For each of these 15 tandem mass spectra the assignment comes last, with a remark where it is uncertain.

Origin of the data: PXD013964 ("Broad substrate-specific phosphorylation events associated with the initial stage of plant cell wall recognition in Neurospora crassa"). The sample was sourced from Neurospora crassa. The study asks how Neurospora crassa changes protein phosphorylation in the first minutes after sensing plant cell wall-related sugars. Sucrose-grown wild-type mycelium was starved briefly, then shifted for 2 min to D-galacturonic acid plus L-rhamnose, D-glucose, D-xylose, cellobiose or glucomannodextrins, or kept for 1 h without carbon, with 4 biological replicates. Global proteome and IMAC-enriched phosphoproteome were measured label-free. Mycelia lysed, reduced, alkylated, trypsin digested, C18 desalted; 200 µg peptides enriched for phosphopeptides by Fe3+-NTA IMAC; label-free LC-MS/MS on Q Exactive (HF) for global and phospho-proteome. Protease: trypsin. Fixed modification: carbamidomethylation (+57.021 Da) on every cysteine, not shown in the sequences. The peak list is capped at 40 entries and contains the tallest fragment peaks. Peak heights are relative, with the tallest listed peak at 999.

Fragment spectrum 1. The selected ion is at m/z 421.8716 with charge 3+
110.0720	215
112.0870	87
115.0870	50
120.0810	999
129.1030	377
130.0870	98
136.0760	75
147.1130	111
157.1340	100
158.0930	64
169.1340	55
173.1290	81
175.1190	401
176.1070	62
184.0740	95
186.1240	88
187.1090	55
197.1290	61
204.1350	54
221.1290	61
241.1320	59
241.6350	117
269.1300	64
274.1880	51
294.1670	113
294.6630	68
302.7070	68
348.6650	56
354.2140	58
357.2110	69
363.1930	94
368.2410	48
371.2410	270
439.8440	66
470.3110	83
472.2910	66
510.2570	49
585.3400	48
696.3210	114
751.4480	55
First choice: RHS(+79.97)FADVPVR
How sure: almost certain
Protein match: PSP1 domain-containing protein (NCU01777, Q1K5Q2); Order taken from the database: R1-H2, S3-A5
Interpreted peaks:
| m/z | ion |
|---|---|
| 175.12 | y1 |
| 274.19 | y2 |
| 371.24 | y3 |
| 186.12 | y3^2 |
| 470.31 | y4 |
| 585.34 | y5 |
| 294.17 | b2 |
| 158.09 | y1-17 |
| 354.21 | y3-17 |
| 363.19 | b3-98 |
| 510.26 | b4-98 |
| 696.32 | b6-98 |
| 348.67 | b6-98^2 |
| 169.13 | int(VP-28) |
| 197.13 | int(VP) |
| 110.07 | imm H |
| 112.09 | imm R-17 |
| 120.08 | imm F |

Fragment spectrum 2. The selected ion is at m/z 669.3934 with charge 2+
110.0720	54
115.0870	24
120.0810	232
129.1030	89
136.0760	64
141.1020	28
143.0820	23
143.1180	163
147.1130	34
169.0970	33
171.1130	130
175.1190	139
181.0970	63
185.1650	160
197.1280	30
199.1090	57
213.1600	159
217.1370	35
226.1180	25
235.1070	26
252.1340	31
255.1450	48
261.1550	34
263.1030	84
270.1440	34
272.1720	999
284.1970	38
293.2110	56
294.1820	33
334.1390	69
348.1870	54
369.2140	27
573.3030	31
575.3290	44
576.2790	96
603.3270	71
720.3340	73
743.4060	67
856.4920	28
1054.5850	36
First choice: LVAPTIGISVDPR
How sure: almost certain
Protein match: 60S ribosomal protein L13 (un-25, Q7S709); Order taken from the database: L1-V2, P4-T5, G7-I8, S9-D11
Interpreted peaks:
| m/z | ion |
|---|---|
| 175.12 | y1 |
| 272.17 | y2 |
| 573.30 | y5 |
| 743.41 | y7 |
| 856.49 | y8 |
| 1054.59 | y10 |
| 213.16 | b2 |
| 284.20 | b3 |
| 255.15 | y2-17 |
| 185.17 | a2 |
| 141.10 | int(AP-28) |
| 143.12 | int(VA-28) |
| 169.10 | int(AP) |
| 171.11 | int(VA) |
| 181.10 | int(PT-18) |
| 199.11 | int(PT) |
| 252.13 | int(APT-18) |
| 270.14 | int(APT) |
| 369.21 | int(VAPT) |

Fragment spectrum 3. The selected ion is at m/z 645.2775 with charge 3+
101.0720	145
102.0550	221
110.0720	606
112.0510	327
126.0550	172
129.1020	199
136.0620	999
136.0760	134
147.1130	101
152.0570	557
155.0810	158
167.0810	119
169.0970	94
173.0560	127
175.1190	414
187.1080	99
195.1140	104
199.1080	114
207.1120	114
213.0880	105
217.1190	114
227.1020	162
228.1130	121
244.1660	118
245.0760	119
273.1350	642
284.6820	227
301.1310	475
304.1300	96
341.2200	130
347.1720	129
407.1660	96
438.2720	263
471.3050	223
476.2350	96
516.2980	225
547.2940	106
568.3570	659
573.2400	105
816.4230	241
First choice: DGET(+79.97)PELDEDGQPPAKR
How sure: highly likely
Protein match: Helicase swr-1 (crf1-1, Q7S133); Order taken from the database: D1-G2, E3-Q12, P14-K16
Interpreted peaks:
| m/z | ion |
|---|---|
| 175.12 | y1 |
| 471.31 | y4 |
| 568.36 | y5 |
| 284.68 | y5^2 |
| 173.06 | b2 |
| 101.07 | imm Q |
| 102.06 | imm E |

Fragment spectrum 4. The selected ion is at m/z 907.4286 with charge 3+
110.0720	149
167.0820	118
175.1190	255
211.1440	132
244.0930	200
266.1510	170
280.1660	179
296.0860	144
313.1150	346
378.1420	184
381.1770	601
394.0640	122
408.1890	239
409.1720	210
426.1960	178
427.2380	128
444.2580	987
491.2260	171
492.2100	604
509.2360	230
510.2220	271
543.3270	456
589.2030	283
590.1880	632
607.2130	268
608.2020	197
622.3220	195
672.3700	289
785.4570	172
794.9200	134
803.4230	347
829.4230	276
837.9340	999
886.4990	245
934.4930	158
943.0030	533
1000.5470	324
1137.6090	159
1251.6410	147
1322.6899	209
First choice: QDS(+79.97)LTIPLS(+79.97)PSVANHNTIEVPATR
How sure: highly likely
Also possible: QDSLT(+79.97)IPLS(+79.97)PSVANHNTIEVPATR [less likely]
The site of the modification is ambiguous.
Protein match: HAD-superfamily hydrolase (cut-1, V5IM63); Order taken from the database: Q1-D2, S3-S9, P10-V12, P21-T23
Interpreted peaks, assuming the first:
| m/z | ion |
|---|---|
| 175.12 | y1 |
| 444.26 | y4 |
| 543.33 | y5 |
| 672.37 | y6 |
| 785.46 | y7 |
| 886.50 | y8 |
| 1000.55 | y9 |
| 1137.61 | y10 |
| 1251.64 | y11 |
| 1322.69 | y12 |
| 803.42 | y15^2 |
| 244.09 | b2 |
| 427.24 | y4-17 |
| 794.92 | y15-17^2 |
| 837.93 | y16-98^2 |
| 943.00 | y18-98^2 |
| 313.12 | b3-98 |
| 394.06 | b3-17 |
| 426.20 | b4-98 |
| 607.21 | b5-18 |
| 608.20 | b5-17 |
| 211.14 | int(IP) |
| 378.14 | int(PLS(+79.97)) |
| 491.23 | int(IPLS(+79.97)) |
| 110.07 | imm H |

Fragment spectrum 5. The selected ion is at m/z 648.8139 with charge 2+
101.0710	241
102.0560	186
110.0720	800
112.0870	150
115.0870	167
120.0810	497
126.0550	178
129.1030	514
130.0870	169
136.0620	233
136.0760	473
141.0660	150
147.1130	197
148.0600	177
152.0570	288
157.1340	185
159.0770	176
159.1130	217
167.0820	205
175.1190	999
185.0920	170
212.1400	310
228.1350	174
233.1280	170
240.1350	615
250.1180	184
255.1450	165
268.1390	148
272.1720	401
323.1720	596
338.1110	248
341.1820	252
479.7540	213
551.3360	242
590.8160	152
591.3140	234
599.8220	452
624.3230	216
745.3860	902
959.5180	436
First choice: S(+79.97)AVTLPSALSDR
How sure: highly likely
Protein match: Uncharacterized protein (NCU03035, Q7SDH3); Order taken from the database: S1-V3, T4-L5, P6-D11
Interpreted peaks:
| m/z | ion |
|---|---|
| 175.12 | y1 |
| 745.39 | y7 |
| 959.52 | y9 |
| 338.11 | b3 |
| 141.07 | b2-98 |
| 240.14 | b3-98 |
| 341.18 | b4-98 |
| 599.82 | precursor-98^2 |
| 112.09 | imm R-17 |

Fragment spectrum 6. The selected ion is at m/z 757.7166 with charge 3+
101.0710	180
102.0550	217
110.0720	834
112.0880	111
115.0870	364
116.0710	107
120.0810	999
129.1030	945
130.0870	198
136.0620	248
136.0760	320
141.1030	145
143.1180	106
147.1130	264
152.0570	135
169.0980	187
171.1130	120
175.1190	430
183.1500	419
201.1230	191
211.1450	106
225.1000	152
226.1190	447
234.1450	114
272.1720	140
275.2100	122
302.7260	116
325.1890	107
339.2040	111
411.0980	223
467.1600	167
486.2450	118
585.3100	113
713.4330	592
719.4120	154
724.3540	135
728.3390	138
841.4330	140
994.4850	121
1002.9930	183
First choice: AM(+15.99)LEHSLVESDPQVAEIMKK
How sure: about even
Interpreted peaks:
| m/z | ion |
|---|---|
| 147.11 | y1 |
| 275.21 | y2 |
| 719.41 | y6 |
| 129.10 | y1-18 |
| 130.09 | y1-17 |
| 101.07 | imm Q |
| 102.06 | imm E |
| 110.07 | imm H |

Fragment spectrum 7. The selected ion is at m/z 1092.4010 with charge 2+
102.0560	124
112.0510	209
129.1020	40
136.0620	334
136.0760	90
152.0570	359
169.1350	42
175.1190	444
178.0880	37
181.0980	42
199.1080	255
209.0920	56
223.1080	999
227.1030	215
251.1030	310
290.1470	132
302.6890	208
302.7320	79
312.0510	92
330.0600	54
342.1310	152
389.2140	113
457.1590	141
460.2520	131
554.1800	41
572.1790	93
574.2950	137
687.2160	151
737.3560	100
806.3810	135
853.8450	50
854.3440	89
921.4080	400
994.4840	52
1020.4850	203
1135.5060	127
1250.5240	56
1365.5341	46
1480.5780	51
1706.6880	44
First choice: SYEPEDDDDVDS(+79.97)YNAVDR
How sure: almost certain
Protein match: Integral membrane protein (NCU03710, Q7RVW6); Order taken from the database: S1-Y2, E3-S12
Interpreted peaks:
| m/z | ion |
|---|---|
| 175.12 | y1 |
| 290.15 | y2 |
| 389.21 | y3 |
| 460.25 | y4 |
| 574.30 | y5 |
| 737.36 | y6 |
| 251.10 | b2 |
| 806.38 | y7-98 |
| 921.41 | y8-98 |
| 1020.49 | y9-98 |
| 1135.51 | y10-98 |
| 1250.52 | y11-98 |
| 1480.58 | y13-98 |
| 1706.69 | y15-98 |
| 853.85 | y15-98^2 |
| 223.11 | a2 |
| 199.11 | int(EP-28) |
| 209.09 | int(EP-18) |
| 227.10 | int(EP) |
| 342.13 | int(PED) |
| 457.16 | int(PEDD) |
| 687.22 | int(PEDDDD) |
| 102.06 | imm E |
| 136.08 | imm Y |
| 854.34 | y15-98^2 M+1 |

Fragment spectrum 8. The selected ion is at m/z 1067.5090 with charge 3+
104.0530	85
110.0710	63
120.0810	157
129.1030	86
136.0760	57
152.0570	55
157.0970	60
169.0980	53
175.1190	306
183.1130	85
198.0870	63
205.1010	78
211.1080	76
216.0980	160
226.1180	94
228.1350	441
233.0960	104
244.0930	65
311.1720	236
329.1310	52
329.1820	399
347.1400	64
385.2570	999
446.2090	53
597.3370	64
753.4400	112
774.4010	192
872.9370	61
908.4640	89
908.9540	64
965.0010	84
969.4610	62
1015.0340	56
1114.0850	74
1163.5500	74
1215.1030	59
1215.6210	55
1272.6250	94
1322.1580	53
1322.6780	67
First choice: INTMVDSDAQVLAGAS(+79.97)PGNTPVNDRPDPLR
How sure: highly likely
Protein match: THO complex subunit 2 (NCU07002, Q7SAE9); Order taken from the database: I1-N2, M4-S16, P17-D24, P26-D27, P28-L29
Interpreted peaks:
| m/z | ion |
|---|---|
| 175.12 | y1 |
| 385.26 | y3 |
| 597.34 | y5 |
| 753.44 | y6 |
| 774.40 | y14^2 |
| 228.14 | b2 |
| 329.18 | b3 |
| 872.94 | y17-98^2 |
| 908.46 | y18-98^2 |
| 965.00 | y19-98^2 |
| 1114.09 | y22-98^2 |
| 1272.63 | y25-98^2 |
| 1322.16 | y26-98^2 |
| 211.11 | b2-17 |
| 311.17 | b3-18 |
| 198.09 | int(NT-18) |
| 205.10 | int(TM-28) |
| 216.10 | int(NT) |
| 233.10 | int(TM) |
| 329.13 | int(NTM-18) |
| 347.14 | int(NTM) |
| 446.21 | int(NTMV) |
| 104.05 | imm M |

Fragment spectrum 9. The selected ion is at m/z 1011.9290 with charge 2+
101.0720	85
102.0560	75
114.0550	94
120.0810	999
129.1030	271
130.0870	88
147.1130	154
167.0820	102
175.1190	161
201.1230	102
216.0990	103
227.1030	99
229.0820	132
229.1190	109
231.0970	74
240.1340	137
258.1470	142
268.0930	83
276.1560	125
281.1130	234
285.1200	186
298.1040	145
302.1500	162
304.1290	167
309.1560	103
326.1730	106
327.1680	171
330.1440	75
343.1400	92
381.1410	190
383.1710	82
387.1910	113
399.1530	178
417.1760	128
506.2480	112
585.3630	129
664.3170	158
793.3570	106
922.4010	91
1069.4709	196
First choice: (+42.01)-ASFS(+79.97)PTQIFEEGTTEEK
How sure: highly likely
Also possible: (+42.01)-AS(+79.97)FSPTQIFEEGTTEEK [less likely]
The site of the modification is ambiguous.
Protein match: T-complex protein 1 subunit beta (NCU02207, Q7S465); Order taken from the database: S2-I8, G12-T13, T14-E15
Interpreted peaks, assuming the first:
| m/z | ion |
|---|---|
| 147.11 | y1 |
| 276.16 | y2 |
| 506.25 | y4 |
| 664.32 | y6 |
| 793.36 | y7 |
| 922.40 | y8 |
| 1069.47 | y9 |
| 114.06 | b1 |
| 129.10 | y1-18 |
| 130.09 | y1-17 |
| 258.15 | y2-18 |
| 387.19 | y3-18 |
| 330.14 | b3-18 |
| 417.18 | b4-98 |
| 231.10 | int(TE) |
| 309.16 | int(PTQ-18) |
| 327.17 | int(PTQ) |
| 101.07 | imm Q |
| 102.06 | imm E |
| 120.08 | imm F |

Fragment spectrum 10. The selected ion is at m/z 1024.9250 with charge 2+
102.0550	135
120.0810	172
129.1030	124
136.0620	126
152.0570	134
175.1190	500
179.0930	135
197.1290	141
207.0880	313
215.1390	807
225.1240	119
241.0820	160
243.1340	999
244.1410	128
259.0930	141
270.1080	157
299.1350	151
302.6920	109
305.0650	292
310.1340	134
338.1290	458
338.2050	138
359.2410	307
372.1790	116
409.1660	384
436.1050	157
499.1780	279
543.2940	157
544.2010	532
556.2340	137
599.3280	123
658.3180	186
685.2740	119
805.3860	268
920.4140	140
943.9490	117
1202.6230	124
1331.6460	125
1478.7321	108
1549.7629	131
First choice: S(+79.97)HMAFENTSTSIAAAQM(+15.99)R
How sure: highly likely
Protein match: UTP--glucose-1-phosphate uridylyltransferase (NCU02797, Q7SEL5); Order taken from the database: S1-H2, A4-M17
Interpreted peaks:
| m/z | ion |
|---|---|
| 175.12 | y1 |
| 305.07 | b2 |
| 436.11 | b3 |
| 599.33 | y6-64 |
| 1331.65 | y13-64 |
| 1478.73 | y14-64 |
| 1549.76 | y15-64 |
| 207.09 | b2-98 |
| 338.13 | b3-98 |
| 409.17 | b4-98 |
| 556.23 | b5-98 |
| 685.27 | b6-98 |
| 102.06 | imm E |
| 120.08 | imm F |

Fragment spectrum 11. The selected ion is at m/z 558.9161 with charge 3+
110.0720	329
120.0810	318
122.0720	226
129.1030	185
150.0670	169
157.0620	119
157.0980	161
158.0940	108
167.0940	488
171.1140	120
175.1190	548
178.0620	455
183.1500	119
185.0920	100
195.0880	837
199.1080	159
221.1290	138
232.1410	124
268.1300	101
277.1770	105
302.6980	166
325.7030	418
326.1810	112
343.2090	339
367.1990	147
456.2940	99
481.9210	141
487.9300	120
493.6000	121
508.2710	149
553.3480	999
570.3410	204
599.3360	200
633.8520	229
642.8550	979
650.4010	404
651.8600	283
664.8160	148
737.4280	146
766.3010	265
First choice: GHSS(+79.97)RLSTTGS(+79.97)VLGR
How sure: less likely
Also possible: GHS(+79.97)SRLSTTGS(+79.97)VLGR [less likely]; GHSSRLSTT(+79.97)GS(+79.97)VLGR [less likely]; GHSSRLS(+79.97)TTGS(+79.97)VLGR [less likely]
The site of the modification is ambiguous.
Interpreted peaks, assuming the first:
| m/z | ion |
|---|---|
| 175.12 | y1 |
| 232.14 | y2 |
| 195.09 | b2 |
| 158.09 | y1-17 |
| 570.34 | y6-98 |
| 167.09 | a2 |
| 110.07 | imm H |

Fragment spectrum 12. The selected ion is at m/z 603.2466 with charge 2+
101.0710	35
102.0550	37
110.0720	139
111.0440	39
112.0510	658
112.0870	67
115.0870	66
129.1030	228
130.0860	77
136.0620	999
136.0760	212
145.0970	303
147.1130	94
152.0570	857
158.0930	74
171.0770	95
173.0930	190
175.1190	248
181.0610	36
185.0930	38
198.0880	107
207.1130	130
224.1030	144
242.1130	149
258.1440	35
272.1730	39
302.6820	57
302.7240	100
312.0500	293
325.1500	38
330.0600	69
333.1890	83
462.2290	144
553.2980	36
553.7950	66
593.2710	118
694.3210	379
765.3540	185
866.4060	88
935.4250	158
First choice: TAS(+79.97)TATMESAR
How sure: almost certain
Protein match: Polarized growth protein Boi2 (NCU06648, Q7S7I3); Order taken from the database: T1-A2, S9-A10
Interpreted peaks:
| m/z | ion |
|---|---|
| 175.12 | y1 |
| 333.19 | y3 |
| 462.23 | y4 |
| 593.27 | y5 |
| 694.32 | y6 |
| 765.35 | y7 |
| 866.41 | y8 |
| 173.09 | b2 |
| 158.09 | y1-17 |
| 935.43 | y9-98 |
| 242.11 | b3-98 |
| 145.10 | a2 |
| 102.06 | imm E |
| 112.09 | imm R-17 |

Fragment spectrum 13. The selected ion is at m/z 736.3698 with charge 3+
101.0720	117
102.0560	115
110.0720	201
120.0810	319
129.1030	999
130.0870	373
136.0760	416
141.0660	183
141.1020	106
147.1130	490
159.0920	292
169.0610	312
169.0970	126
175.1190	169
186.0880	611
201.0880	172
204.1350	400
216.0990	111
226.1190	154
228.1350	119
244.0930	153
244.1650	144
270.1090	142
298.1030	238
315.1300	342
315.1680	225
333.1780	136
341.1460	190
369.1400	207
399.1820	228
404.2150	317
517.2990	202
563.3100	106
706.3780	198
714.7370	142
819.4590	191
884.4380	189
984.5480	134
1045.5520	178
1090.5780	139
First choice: ANEAYWADKISQEALLAEGK
How sure: highly likely
Protein match: 5-methyltetrahydropteroyltriglutamate--homocysteine S-methyltransferase (met-8, Q1K5P6); Order taken from the database: A1-N2, A4-I10, S11-L15
Interpreted peaks:
| m/z | ion |
|---|---|
| 147.11 | y1 |
| 204.14 | y2 |
| 333.18 | y3 |
| 404.22 | y4 |
| 517.30 | y5 |
| 1045.55 | y10 |
| 186.09 | b2 |
| 315.13 | b3 |
| 129.10 | y1-18 |
| 130.09 | y1-17 |
| 315.17 | y3-18 |
| 169.06 | b2-17 |
| 298.10 | b3-17 |
| 369.14 | b4-17 |
| 201.09 | int(EA) |
| 216.10 | int(SQ) |
| 244.09 | int(NE) |
| 101.07 | imm Q |
| 102.06 | imm E |
| 136.08 | imm Y |
| 159.09 | imm W |

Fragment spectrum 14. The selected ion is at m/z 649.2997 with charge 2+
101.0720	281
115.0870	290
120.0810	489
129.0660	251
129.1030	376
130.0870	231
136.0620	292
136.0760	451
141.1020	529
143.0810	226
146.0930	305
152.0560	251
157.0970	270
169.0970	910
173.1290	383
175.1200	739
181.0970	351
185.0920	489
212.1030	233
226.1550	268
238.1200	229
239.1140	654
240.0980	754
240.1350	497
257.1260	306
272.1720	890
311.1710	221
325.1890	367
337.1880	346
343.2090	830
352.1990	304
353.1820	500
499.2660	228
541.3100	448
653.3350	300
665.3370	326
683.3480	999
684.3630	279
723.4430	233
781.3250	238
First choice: QQLFPSSS(+79.97)PAR
How sure: more likely than not
Also possible: QQLFPSS(+79.97)SPAR [less likely]
The site of the modification is ambiguous.
Protein match: ATP-dependent DNA helicase PIF1 (PIF1, Q7RXT1)
Interpreted peaks, assuming the first:
| m/z | ion |
|---|---|
| 175.12 | y1 |
| 343.21 | y3 |
| 781.33 | y7 |
| 257.13 | b2 |
| 239.11 | b2-18 |
| 240.10 | b2-17 |
| 352.20 | b3-18 |
| 353.18 | b3-17 |
| 499.27 | b4-18 |
| 683.35 | b6-18 |
| 101.07 | a1 |
| 120.08 | imm F |

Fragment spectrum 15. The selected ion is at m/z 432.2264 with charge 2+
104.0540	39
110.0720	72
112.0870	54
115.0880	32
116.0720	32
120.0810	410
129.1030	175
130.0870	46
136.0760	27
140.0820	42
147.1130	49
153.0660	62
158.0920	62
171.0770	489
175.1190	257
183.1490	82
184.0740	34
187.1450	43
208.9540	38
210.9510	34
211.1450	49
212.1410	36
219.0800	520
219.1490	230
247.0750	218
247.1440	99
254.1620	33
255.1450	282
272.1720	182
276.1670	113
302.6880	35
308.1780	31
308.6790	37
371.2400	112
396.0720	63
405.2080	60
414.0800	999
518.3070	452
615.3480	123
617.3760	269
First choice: DMVFVPR
How sure: almost certain
Protein match: Delta-12 fatty acid desaturase (ods, Q7S463); Order taken from the database: D1-M2
Interpreted peaks:
| m/z | ion |
|---|---|
| 175.12 | y1 |
| 272.17 | y2 |
| 371.24 | y3 |
| 518.31 | y4 |
| 617.38 | y5 |
| 247.08 | b2 |
| 158.09 | y1-17 |
| 254.16 | y2-18 |
| 255.15 | y2-17 |
| 219.08 | a2 |
| 219.15 | int(VF-28) |
| 247.14 | int(VF) |
| 104.05 | imm M |
| 112.09 | imm R-17 |
| 120.08 | imm F |